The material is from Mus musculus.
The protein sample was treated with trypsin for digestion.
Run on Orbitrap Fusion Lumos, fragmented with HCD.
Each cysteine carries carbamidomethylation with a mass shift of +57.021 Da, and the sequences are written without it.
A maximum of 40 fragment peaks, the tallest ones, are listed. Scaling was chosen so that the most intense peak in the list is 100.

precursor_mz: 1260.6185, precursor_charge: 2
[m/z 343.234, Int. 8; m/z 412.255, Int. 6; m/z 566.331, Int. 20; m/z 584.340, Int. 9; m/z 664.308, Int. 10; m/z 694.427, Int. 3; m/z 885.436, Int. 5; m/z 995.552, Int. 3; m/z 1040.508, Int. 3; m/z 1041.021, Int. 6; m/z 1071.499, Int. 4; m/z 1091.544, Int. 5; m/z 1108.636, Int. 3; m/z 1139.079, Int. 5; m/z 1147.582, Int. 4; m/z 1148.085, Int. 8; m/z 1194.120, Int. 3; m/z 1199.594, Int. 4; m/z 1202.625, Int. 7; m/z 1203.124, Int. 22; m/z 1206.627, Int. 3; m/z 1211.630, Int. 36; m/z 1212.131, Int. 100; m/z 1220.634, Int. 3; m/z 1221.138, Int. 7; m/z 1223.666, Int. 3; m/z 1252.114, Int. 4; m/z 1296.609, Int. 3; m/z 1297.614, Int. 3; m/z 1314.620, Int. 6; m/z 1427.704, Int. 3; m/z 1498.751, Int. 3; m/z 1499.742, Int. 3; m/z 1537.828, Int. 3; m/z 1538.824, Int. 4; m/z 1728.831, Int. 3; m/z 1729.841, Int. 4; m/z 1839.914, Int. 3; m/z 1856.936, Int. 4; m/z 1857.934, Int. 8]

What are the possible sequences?
KLEQEQEGEKDIATEKPGS[Phospho]PVK (prob. 99%)

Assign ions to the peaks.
{"343.234": "y3+", "412.255": "y4-H3PO4+", "566.331": "y6-H3PO4+", "664.308": "y6+", "694.427": "y7-H3PO4+", "885.436": "b7+", "995.552": "y10-H3PO4+", "1040.508": "b19-H3PO4++", "1071.499": "b9+", "1108.636": "y11-H3PO4+", "1147.582": "y21-H3PO4++", "1148.085": "y21-H3PO4++ isotope", "1199.594": "b10+", "1206.627": "y11+", "1211.630": "prec-H3PO4++", "1212.131": "prec-H3PO4++ isotope", "1223.666": "y12-H3PO4+", "1252.114": "prec-NH3++", "1296.609": "b11-H2O+", "1297.614": "b11-H2O+ isotope", "1314.620": "b11+", "1427.704": "b12+", "1498.751": "b13+", "1499.742": "b13+ isotope", "1537.828": "y15-H3PO4+", "1538.824": "y15-H3PO4+ isotope", "1728.831": "b15+", "1729.841": "b15+ isotope", "1839.914": "b16-NH3+", "1856.936": "b16+", "1857.934": "b16+ isotope"}

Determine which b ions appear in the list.
b7, b9, b10, b11, b12, b13, b15 and b16.

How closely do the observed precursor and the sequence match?
Using the theoretical m/z of 1260.6151, one obtains an error of +2.7 ppm.

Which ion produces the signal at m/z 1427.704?
Assignment for m/z 1427.704: b12+, i.e. the first 12 residues (KLEQEQEGEKDI), charge 1+.

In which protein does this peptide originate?
Beta-adducin (Add2, Q9QYB8), residues 576 to 597.